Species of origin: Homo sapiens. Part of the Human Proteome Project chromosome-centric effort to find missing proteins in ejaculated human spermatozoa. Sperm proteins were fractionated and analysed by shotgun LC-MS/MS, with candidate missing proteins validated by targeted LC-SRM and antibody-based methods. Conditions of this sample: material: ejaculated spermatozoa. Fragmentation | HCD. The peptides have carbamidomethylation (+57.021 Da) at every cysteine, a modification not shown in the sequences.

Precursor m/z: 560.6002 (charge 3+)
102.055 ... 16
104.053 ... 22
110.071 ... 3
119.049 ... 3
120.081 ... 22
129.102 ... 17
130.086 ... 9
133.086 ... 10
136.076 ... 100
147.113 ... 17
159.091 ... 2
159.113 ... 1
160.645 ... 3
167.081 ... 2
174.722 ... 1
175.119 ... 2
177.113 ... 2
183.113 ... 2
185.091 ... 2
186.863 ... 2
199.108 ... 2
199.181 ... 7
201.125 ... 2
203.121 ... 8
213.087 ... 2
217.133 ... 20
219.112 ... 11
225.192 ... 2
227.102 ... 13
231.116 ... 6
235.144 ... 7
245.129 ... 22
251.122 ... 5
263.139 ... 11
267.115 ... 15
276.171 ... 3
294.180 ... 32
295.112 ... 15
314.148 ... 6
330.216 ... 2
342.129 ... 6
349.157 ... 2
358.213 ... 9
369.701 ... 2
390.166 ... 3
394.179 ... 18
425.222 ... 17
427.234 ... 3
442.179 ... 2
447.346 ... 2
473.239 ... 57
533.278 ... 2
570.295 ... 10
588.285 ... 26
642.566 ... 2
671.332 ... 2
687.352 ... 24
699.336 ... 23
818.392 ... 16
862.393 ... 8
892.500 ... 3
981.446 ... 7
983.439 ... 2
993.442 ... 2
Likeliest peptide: PFIDPEYMVYMFK (prob. 99%)
PTMs: none; Elemental formula: C82H114N14O20S2; Matched intensity: 88%; Bond coverage: 11 of 12; Protein's organism: Homo sapiens; Residues the ladder does not order: P1-F2
Fragment ions:
102.055 ... 16 "Imm-E"
104.053 ... 22 "Imm-M"
110.071 ... 3 "n/a"
119.049 ... 3 "n/a"
120.081 ... 22 "Imm-F"
129.102 ... 17 "y1-H2O"
130.086 ... 9 "y1-NH3"
133.086 ... 10 "n/a"
136.076 ... 100 "Imm-Y"
147.113 ... 17 "y1"
159.091 ... 2 "n/a"
159.113 ... 1 "n/a"
160.645 ... 3 "n/a"
167.081 ... 2 "n/a"
174.722 ... 1 "n/a"
175.119 ... 2 "n/a"
177.113 ... 2 "n/a"
183.113 ... 2 "n/a"
185.091 ... 2 "DP-CO internal"
186.863 ... 2 "n/a"
199.108 ... 2 "PE-CO internal"
199.181 ... 7 "n/a"
201.125 ... 2 "n/a"
203.121 ... 8 "MV-CO internal"
213.087 ... 2 "DP internal"
217.133 ... 20 "a2"
219.112 ... 11 "n/a"
225.192 ... 2 "n/a"
227.102 ... 13 "PE internal"
231.116 ... 6 "MV internal"
235.144 ... 7 "VY-CO internal"
245.129 ... 22 "b2"
251.122 ... 5 "n/a"
263.139 ... 11 "VY internal"
267.115 ... 15 "YM-CO internal"
276.171 ... 3 "y2-H2O"
294.180 ... 32 "y2"
295.112 ... 15 "YM internal"
314.148 ... 6 "n/a"
330.216 ... 2 "a3"
342.129 ... 6 "DPE internal"
349.157 ... 2 "n/a"
358.213 ... 9 "b3"
369.701 ... 2 "n/a"
390.166 ... 3 "PEY internal"
394.179 ... 18 "YMV internal"
425.222 ... 17 "y3"
427.234 ... 3 "n/a"
442.179 ... 2 "YMF internal"
447.346 ... 2 "n/a"
473.239 ... 57 "b4"
533.278 ... 2 "n/a"
570.295 ... 10 "b5"
588.285 ... 26 "y4"
642.566 ... 2 "n/a"
671.332 ... 2 "n/a"
687.352 ... 24 "y5"
699.336 ... 23 "b6"
818.392 ... 16 "y6"
862.393 ... 8 "b7"
892.500 ... 3 "n/a"
981.446 ... 7 "y7"
983.439 ... 2 "n/a"
993.442 ... 2 "b8"